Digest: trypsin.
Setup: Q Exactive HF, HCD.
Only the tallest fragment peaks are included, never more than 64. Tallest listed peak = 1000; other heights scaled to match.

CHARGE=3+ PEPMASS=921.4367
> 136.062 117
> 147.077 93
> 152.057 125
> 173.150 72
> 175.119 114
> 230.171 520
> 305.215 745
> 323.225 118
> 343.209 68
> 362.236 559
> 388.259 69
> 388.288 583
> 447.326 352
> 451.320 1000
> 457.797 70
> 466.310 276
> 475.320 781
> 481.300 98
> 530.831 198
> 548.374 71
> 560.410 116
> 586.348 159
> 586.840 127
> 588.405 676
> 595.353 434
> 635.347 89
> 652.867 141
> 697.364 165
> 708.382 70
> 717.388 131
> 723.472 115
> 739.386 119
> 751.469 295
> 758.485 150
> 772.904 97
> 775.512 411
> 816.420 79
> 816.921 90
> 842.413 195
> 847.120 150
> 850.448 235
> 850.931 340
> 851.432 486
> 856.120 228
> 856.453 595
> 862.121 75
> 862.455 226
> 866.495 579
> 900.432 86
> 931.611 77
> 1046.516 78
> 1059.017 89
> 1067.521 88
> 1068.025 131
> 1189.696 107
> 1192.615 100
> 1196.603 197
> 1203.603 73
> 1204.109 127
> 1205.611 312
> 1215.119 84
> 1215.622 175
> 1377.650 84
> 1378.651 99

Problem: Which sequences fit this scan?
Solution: [TMTpro]-GLLYDS[Phospho]S[Phospho]EEDEERPARK[TMTpro]
Match probability: 99%
Close rivals: none in contention

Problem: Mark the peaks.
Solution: 305.215: intact tag, 362.236: b1, 388.259: y4^2+, 447.326: a2, 451.320: y1, 457.797: y5-17^2+, 466.310: y5^2+, 475.320: b2, 481.300: RPAR internal, 530.831: y6^2+, 560.410: a3, 586.348: y7-18^2+, 586.840: y7-17^2+, 588.405: b3, 595.353: y7^2+, 652.867: y8^2+, 708.382: y9-18^2+, 717.388: y9^2+, 723.472: a4, 751.469: b4, 758.485: y4-17, 772.904: y10-18^2+, 775.512: y4, 816.420: y11-98^2+, 816.921: y11-98^2+ isotope, 866.495: b5, 931.611: y5, 1189.696: y7